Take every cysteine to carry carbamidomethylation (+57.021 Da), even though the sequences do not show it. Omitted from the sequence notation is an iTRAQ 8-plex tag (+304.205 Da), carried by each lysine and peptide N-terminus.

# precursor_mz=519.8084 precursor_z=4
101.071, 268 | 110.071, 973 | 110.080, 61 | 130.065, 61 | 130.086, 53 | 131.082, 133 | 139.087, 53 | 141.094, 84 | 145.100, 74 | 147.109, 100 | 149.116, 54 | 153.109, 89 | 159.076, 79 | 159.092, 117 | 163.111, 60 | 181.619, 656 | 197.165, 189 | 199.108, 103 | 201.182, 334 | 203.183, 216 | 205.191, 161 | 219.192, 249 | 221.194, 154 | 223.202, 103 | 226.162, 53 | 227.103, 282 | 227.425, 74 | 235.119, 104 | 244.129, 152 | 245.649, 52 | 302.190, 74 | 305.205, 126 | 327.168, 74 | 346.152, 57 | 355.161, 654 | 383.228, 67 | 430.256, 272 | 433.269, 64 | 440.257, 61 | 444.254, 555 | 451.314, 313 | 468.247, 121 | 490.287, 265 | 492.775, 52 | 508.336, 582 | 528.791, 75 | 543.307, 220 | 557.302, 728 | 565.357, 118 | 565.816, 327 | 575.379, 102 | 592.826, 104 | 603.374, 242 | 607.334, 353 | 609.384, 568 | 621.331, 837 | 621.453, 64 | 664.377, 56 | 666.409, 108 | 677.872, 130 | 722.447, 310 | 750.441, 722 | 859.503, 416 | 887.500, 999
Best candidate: no confident match

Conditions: Derived from Capra hircus. Conditions of this sample: strain: Anhui white goat; material: ovary; itraq mix: prepubertal and pubertal ovaries. Cleavage enzyme: trypsin. Measurements were performed with Q Exactive HF as the instrument.